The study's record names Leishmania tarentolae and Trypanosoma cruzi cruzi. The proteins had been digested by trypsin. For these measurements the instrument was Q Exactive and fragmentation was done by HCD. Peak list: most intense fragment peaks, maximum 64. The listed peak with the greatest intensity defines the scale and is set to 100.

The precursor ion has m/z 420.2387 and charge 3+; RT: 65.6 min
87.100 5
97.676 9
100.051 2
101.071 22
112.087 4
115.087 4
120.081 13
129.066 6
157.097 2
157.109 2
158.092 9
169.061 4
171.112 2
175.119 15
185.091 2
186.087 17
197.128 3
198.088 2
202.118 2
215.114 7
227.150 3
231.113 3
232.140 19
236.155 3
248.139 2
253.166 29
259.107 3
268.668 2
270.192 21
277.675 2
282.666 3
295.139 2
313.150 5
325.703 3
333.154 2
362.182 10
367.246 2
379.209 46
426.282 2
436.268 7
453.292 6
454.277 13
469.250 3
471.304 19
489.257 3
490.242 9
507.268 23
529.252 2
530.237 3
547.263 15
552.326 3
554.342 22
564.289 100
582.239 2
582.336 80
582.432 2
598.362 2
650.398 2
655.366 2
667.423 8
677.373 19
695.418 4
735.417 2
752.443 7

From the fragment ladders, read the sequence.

From precursor m/z 420.2387 and charge 3+, the neutral mass comes to 1257.694 Da.

y series from the C-terminal end, starting value H2O + H+ (19.018):
y1 175.119: +156.101 = R
y2 232.140: +57.021 = G
y3 379.209: +147.069 = F
y4 507.268: +128.059 = Q
y5 564.289: +57.021 = G
y6 677.373: +113.084 = L/I
From the last y ion to the whole peptide (MH+): 581.33 = an unread stretch

With a proton (1.007) as the starting point, the b ladder from the N-terminus reads:
b2 270.192: +269.185 = a gap (could be L/I + R, in either order)
b3 367.246: +97.054 = P
b4 454.277: +87.031 = S
b5 582.336: +128.059 = Q
b6 695.418: +113.082 = L/I
b7 752.443: +57.025 = G

These steps get as far as (269.185 Da)PSQLGQFGR, leaving the gaps open. L is written for L/I.

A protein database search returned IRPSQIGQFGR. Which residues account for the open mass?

269.185 Da is IR, whose residues add up to 269.185.
The peptide's calculated mass is 1257.694 Da.

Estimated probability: 0.99
Labelled peaks:
m/z 175.119: y(1)
m/z 232.140: y(2)
m/z 379.209: y(3)
m/z 507.268: y(4)
m/z 564.289: y(5)
m/z 677.373: y(6)
m/z 270.192: b(2)
m/z 367.246: b(3)
m/z 454.277: b(4)
m/z 582.336: b(5)
m/z 695.418: b(6)
m/z 752.443: b(7)
m/z 157.109: y(1)-18
m/z 158.092: y(1)-17
m/z 215.114: y(2)-17
m/z 362.182: y(3)-17
m/z 489.257: y(4)-18
m/z 490.242: y(4)-17
m/z 547.263: y(5)-17
m/z 253.166: b(2)-17
m/z 436.268: b(4)-18
m/z 282.666: b(5)-18^2
m/z 735.417: b(7)-17
m/z 426.282: a(4)
m/z 554.342: a(5)
m/z 667.423: a(6)
m/z 157.097: int. PS-28
m/z 171.112: int. IG
m/z 185.091: int. PS
m/z 186.087: int. GQ
m/z 295.139: int. PSQ-18
m/z 313.150: int. PSQ
m/z 333.154: int. GQF
m/z 469.250: int. RPSQ
m/z 101.071: imm. Q
m/z 112.087: imm. R-17
m/z 120.081: imm. F